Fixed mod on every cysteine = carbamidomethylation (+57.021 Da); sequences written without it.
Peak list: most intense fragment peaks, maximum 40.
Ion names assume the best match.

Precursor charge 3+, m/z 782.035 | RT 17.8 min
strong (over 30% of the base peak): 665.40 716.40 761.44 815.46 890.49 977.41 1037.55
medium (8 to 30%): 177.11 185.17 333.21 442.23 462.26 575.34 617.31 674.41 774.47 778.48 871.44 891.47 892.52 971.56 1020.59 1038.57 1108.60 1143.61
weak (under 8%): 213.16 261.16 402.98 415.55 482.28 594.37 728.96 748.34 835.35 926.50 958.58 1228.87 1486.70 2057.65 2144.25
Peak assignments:
333.21	y3+
462.26	y4+
575.34	y5+
674.41	y6+
761.44	y7+
890.49	y8+
1037.55	y9+
1108.60	y10+
213.16	b2+
617.31	b6+
748.34	b7+
977.41	b9+
185.17	a2+
1038.57	y9+ iso1
Matches:
1. VLADM(+15.99)AMNDMQAFESVLESVK: 0.90
2. VLADMAM(+15.99)NDMQAFESVLESVK: 0.10
The peaks do not settle the modification site.
Modifications: oxidation on M5
Calculated mass: 2343.0797 Da
Matched intensity: 47%
Backbone bonds with an ion: 12 of 20
From protein: Large ribosomal subunit protein bL20 (rplT, A0A0L0Q7E5)
Protein's organism: Helicobacter pylori
Stretches of unproven order: V1-L2, A3-A6, N8-D9, M10-Q11, S19-K21

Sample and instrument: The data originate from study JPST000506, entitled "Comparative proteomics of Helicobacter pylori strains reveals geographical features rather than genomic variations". Sample details: organism: Helicobacter pylori. The proteins were cleaved with trypsin.